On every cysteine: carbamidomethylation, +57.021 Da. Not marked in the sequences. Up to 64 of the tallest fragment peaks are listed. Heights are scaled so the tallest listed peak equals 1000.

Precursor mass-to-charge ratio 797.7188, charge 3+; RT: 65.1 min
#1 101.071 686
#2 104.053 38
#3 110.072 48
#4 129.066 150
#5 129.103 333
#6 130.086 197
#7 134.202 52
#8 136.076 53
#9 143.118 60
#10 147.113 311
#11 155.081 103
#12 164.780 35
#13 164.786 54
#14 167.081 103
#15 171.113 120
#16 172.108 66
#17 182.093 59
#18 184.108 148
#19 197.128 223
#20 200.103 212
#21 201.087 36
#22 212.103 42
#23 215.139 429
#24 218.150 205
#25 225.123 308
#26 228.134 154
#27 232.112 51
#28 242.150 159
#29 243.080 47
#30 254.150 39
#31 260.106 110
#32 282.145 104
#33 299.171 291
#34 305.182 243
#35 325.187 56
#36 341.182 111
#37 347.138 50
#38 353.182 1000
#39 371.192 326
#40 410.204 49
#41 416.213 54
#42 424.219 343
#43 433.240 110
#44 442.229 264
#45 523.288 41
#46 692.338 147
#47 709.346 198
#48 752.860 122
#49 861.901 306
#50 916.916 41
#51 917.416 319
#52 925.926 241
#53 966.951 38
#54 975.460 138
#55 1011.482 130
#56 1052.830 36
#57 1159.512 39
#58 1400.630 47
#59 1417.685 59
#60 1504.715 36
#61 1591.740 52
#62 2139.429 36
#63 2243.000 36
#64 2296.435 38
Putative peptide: ELQAVQMSSPNAARTDMQQSAK
Confidence: 0.99
Modifications: none; Mass error: +1.1 ppm; Intensity explained: 83%; Cleavages seen: 12 of 21; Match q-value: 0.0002; Species: Mus musculus; Residues the ladder does not order: E1-Q3, P10-D16, M17-Q18
Peak identities:
#1 101.071 686 <immonium Q>
#2 104.053 38 <immonium M>
#3 110.072 48 <?>
#4 129.066 150 <?>
#5 129.103 333 <y_1-H2O>
#6 130.086 197 <y_1-NH3>
#7 134.202 52 <?>
#8 136.076 53 <?>
#9 143.118 60 <int AV-CO>
#10 147.113 311 <y_1>
#11 155.081 103 <?>
#12 164.780 35 <?>
#13 164.786 54 <?>
#14 167.081 103 <?>
#15 171.113 120 <int AV>
#16 172.108 66 <int QA-CO>
#17 182.093 59 <?>
#18 184.108 148 <int PN-CO>
#19 197.128 223 <?>
#20 200.103 212 <int QA>
#21 201.087 36 <?>
#22 212.103 42 <int PN>
#23 215.139 429 <a_2>
#24 218.150 205 <y_2>
#25 225.123 308 <b_2-H2O>
#26 228.134 154 <int VQ>
#27 232.112 51 <int QM-CO>
#28 242.150 159 <int LQ>
#29 243.080 47 <?>
#30 254.150 39 <?>
#31 260.106 110 <int QM>
#32 282.145 104 <?>
#33 299.171 291 <int QAV>
#34 305.182 243 <y_3>
#35 325.187 56 <?>
#36 341.182 111 <?>
#37 347.138 50 <int QMS>
#38 353.182 1000 <b_3-H2O>
#39 371.192 326 <b_3>
#40 410.204 49 <?>
#41 416.213 54 <y_4-NH3>
#42 424.219 343 <b_4-H2O>
#43 433.240 110 <y_4>
#44 442.229 264 <b_4>
#45 523.288 41 <b_5-H2O>
#46 692.338 147 <y_6>
#47 709.346 198 <y_13 2+>
#48 752.860 122 <y_14 2+>
#49 861.901 306 <y_16 2+>
#50 916.916 41 <y_17-H2O 2+>
#51 917.416 319 <y_17-NH3 2+>
#52 925.926 241 <y_17 2+>
#53 966.951 38 <y_18-NH3 2+>
#54 975.460 138 <y_18 2+>
#55 1011.482 130 <?>
#56 1052.830 36 <?>
#57 1159.512 39 <?>
#58 1400.630 47 <?>
#59 1417.685 59 <y_13>
#60 1504.715 36 <y_14>
#61 1591.740 52 <y_15>
#62 2139.429 36 <?>
#63 2243.000 36 <?>
#64 2296.435 38 <?>

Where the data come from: organism=Mus musculus. Cleavage enzyme: trypsin. Precursor fragmentation: HCD.